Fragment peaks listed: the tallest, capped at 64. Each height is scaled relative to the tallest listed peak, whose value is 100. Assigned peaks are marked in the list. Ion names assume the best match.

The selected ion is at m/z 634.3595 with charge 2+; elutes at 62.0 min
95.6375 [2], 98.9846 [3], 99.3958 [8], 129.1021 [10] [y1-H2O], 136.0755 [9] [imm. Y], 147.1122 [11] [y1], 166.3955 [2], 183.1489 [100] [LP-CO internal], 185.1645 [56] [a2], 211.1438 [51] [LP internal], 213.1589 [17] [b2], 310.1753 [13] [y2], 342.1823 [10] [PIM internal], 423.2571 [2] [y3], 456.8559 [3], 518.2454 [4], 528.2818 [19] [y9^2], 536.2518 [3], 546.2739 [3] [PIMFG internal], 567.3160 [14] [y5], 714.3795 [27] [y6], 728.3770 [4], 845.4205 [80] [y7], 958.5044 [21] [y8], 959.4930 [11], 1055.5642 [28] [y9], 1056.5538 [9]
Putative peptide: VLPIMFGSLYK
Posterior probability: 99%
Alternatives: nothing close
Mods: none; Calculated mass: 1266.7046 Da; Share of listed intensity explained: 91%; Bonds covered: 8 of 10; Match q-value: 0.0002; Measured neutral mass: 1266.704 Da

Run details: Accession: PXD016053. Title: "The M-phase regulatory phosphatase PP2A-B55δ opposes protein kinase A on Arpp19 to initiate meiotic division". Source species: Xenopus laevis. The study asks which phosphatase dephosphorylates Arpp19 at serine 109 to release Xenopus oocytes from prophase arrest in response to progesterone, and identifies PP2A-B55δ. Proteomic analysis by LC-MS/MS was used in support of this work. Proteins were digested with trypsin. The measurements were made on Q Exactive Plus.